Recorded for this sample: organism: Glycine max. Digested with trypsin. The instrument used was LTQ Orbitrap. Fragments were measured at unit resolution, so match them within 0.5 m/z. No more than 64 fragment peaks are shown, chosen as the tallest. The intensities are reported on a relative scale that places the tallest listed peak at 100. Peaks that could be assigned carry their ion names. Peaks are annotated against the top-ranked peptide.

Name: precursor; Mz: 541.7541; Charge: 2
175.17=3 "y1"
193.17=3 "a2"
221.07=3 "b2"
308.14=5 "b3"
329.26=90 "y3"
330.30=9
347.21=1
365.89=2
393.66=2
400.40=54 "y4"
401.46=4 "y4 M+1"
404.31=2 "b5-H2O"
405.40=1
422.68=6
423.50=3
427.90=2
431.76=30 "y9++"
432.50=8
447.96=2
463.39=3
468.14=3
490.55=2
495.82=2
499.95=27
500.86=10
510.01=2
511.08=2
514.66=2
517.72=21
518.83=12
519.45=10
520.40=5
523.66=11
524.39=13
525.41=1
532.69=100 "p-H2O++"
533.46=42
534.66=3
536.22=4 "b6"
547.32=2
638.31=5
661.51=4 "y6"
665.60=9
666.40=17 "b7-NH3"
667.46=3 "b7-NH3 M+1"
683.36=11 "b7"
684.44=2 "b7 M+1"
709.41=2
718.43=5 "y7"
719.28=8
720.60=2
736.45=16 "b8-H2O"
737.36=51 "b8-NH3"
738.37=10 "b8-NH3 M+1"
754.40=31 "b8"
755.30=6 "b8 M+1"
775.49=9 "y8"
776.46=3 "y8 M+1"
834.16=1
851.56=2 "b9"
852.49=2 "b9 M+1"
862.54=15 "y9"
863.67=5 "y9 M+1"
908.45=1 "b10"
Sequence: GYSGGNFAPGR - 99%
Elemental formula: C47H67N15O15; Error: -0.4 ppm; Intensity explained: 68%; Cleavage: one end was not made by the enzyme; Order not fixed by the main ion series: G1-Y2